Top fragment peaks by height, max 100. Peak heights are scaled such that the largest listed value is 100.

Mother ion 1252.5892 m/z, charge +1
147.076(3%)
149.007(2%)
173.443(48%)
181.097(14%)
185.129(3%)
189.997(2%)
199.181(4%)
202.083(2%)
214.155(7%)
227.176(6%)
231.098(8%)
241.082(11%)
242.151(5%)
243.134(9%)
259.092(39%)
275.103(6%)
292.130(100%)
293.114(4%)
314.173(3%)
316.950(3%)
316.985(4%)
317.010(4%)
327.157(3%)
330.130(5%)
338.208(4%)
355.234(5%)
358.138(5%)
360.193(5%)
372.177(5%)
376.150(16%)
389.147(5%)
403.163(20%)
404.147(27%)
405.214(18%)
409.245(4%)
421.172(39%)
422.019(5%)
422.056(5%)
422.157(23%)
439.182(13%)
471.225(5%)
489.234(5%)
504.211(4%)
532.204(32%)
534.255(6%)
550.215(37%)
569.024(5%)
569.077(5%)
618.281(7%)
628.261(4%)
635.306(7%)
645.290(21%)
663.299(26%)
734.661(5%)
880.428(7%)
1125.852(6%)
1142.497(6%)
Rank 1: EEYQILANSW
Certainty: 99%
Formula: C57H81N13O19; Calculated mass: 1251.5772 Da; Precursor mass error: +3.8 ppm; Explained intensity: 51%; Bond coverage: 5 of 9; Organism: Homo sapiens; Order not fixed by the main ion series: L6-N8, S9-W10
Peak assignments: {"a2": 231.10, "b2": 259.09, "y2": 292.13, "QIL internal": 355.23, "EYQ-18 internal": 403.16, "YQI internal": 405.21, "EYQ internal": 421.17, "b3": 422.16, "EYQI internal": 534.26, "b4": 550.22, "a5": 635.31, "b5-18": 645.29, "b5": 663.30}

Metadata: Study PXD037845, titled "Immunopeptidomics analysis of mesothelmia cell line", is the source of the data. The sample under study is from Homo sapiens. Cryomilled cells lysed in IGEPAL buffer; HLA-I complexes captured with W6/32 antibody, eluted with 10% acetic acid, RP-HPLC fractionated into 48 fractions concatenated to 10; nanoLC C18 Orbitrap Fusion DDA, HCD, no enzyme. Protease: none. Spectra from Orbitrap Fusion.